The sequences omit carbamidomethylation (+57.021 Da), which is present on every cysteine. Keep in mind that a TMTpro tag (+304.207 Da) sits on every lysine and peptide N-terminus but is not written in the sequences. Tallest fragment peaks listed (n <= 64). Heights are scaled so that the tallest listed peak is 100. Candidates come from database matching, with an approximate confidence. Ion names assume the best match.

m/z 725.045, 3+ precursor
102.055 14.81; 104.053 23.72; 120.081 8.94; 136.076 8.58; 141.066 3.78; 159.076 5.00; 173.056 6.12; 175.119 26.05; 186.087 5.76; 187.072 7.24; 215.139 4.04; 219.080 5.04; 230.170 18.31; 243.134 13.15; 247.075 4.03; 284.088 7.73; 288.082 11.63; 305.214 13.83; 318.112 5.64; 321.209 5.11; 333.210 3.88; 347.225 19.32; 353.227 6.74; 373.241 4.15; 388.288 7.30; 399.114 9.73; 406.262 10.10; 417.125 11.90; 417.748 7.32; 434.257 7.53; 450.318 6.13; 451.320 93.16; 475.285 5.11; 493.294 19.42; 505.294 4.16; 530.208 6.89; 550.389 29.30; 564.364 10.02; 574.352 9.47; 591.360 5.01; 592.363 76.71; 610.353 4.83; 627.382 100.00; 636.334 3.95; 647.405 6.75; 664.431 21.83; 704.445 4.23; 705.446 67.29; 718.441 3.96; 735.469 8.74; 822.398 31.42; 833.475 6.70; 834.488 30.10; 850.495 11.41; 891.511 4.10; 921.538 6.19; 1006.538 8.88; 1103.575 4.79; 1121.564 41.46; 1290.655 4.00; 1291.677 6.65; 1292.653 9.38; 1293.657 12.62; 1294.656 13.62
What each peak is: 102.055 is immonium E, 104.053 is immonium M, 159.076 is int(EG-28), 173.056 is int(GD), 186.087 is int(AN), 187.072 is int(EG), 215.139 is int(LE-28), 219.080 is int(DM-28), 243.134 is int(LE), 247.075 is int(DM), 288.082 is int(GDD), 305.214 is tag ion, 318.112 is int(DMA), 406.262 is b1, 417.125 is int(EGDD), 451.320 is y1, 475.285 is b2-18, 493.294 is b2, 550.389 is y2, 564.364 is a3, 574.352 is b3-18, 592.363 is b3, 647.405 is y3-17, 664.431 is y3, 705.446 is b4, 718.441 is y4-17, 735.469 is y4, 833.475 is y5-17, 834.488 is b5, 850.495 is y5, 891.511 is b6, 921.538 is y6, 1006.538 is b7, 1121.564 is b8
Candidates:
1. TSVLEGDDMADANVK (prob. 99%)
Modifications: only the fixed ones
Elemental formula: C79[13C]14H155N19[15N]4O33S
Monoisotopic mass: 2172.1229 Da
Intensity explained: 62%
Cleavages seen: 14 of 14
Protein's organism: Arabidopsis thaliana
Observed mass: 2172.113 Da

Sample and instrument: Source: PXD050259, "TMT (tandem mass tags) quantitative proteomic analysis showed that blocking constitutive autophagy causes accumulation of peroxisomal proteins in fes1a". Organism of origin: Arabidopsis thaliana. Nine-day-old seedlings were lysed in SDT buffer, digested with trypsin by FASP, and 100 µg peptides per sample were TMT-labelled. The pooled peptides were fractionated and analysed by LC-MS/MS on a Q Exactive HF. The sample: material: seedlings; medium: MS solid medium. The proteins had been digested by trypsin. Acquisition: HCD on Q Exactive HF.